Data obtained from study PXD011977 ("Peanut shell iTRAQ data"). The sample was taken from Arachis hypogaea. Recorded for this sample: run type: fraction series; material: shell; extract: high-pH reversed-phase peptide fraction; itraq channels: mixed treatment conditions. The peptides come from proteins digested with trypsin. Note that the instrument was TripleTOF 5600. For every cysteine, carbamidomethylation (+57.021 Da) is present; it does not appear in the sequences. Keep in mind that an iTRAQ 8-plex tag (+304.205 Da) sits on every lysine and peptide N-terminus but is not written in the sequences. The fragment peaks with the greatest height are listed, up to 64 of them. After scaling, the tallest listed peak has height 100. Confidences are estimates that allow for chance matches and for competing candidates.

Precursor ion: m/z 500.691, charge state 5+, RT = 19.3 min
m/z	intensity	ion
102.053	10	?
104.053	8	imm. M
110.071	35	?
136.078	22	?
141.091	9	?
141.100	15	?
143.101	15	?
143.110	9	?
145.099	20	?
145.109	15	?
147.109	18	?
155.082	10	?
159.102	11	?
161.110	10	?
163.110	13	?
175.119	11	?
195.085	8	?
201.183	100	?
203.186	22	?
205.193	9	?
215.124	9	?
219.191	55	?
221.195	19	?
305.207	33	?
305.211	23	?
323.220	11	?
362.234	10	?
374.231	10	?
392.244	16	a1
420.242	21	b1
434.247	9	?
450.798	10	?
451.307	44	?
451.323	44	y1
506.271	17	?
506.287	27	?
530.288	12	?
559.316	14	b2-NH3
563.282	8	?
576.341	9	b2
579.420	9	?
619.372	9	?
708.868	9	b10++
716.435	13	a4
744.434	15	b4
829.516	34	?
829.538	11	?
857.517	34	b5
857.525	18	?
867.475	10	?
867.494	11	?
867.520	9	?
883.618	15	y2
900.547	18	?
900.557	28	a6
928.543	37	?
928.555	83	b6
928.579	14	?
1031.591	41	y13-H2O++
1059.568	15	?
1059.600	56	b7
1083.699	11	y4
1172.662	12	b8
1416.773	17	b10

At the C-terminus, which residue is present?
K (lysine).

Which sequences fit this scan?
* DRPALAMIEDAEKK: 99%

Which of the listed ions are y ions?
y1, y2 and y4.

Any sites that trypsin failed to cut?
Missed after K13; count 1.

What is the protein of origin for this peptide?
Cysteine synthase (Ahy_B04g072149, A0A444ZMJ6), residues 102 to 115; number of other genes with the same peptide: 1.

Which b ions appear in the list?
b1, b2, b4, b5, b6, b7, b8 and b10.